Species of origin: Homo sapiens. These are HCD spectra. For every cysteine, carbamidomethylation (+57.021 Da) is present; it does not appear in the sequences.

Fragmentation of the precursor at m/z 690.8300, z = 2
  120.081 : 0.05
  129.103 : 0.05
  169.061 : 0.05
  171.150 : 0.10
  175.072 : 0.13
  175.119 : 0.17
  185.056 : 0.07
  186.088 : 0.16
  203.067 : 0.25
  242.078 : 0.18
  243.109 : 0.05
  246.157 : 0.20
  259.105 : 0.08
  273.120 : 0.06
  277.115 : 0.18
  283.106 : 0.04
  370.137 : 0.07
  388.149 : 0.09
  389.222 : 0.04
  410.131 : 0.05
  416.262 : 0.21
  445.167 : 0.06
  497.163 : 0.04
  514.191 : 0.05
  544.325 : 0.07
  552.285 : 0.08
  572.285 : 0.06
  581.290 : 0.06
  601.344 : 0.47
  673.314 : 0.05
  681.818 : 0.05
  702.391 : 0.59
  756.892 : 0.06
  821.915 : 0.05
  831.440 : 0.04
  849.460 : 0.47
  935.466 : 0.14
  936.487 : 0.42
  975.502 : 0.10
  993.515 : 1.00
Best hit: DSGQGSFTGQGIAR [high]
Precursor error: +1.8 ppm; Intensity explained: 82%; Taxon: Homo sapiens; Order not fixed by the main ion series: D1-S2, G3-Q4, G11-I12
Ion assignments:
mz,ion
120.081,immonium F
175.072,a2
175.119,y1
185.056,b2-H2O
186.088,int(GQ)
203.067,b2
242.078,b3-H2O
243.109,int(GQG)
246.157,y2
273.120,int(SGQ)
370.137,b4-H2O
388.149,b4
416.262,y4
445.167,b5
514.191,b6-H2O
544.325,y5
552.285,y11-H2O++
581.290,y12-NH3++
601.344,y6
702.391,y7
849.460,y8
936.487,y9
975.502,y10-H2O
993.515,y10